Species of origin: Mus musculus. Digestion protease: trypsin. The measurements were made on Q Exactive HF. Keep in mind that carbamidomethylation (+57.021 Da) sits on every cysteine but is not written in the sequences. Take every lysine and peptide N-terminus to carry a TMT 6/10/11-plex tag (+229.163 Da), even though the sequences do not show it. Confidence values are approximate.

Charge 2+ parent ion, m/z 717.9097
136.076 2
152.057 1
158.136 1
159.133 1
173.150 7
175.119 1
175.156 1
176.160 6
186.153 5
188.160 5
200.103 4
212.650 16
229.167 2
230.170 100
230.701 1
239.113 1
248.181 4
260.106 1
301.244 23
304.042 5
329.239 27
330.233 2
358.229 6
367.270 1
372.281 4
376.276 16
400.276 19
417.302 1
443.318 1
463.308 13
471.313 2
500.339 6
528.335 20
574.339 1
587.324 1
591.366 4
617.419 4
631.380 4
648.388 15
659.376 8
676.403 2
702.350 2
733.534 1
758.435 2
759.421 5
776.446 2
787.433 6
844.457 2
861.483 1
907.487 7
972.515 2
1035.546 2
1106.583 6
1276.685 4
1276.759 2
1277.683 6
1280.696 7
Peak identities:
ion	m/z
y1	376.276
y2	463.308
y3	591.366
y4	648.388
y5	776.446
y6	907.487
y7	1035.546
y8	1106.583
b1	329.239
b2	400.276
b3	528.335
b4	659.376
b5	787.433
b6	844.457
b7	972.515
y3-NH3	574.339
y5-H2O	758.435
y5-NH3	759.421
a1	301.244
a2	372.281
a3	500.339
a4	631.380
internal AQ	200.103
internal QM	260.106
tag ion	230.170
Plausible peptides:
* VAQMQGQSK	99%
Chemical formula: C55[13C]8H109N15[15N]2O18S
Matched intensity: 74%
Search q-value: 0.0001
Taxon: Mus musculus
Stretches of unproven order: none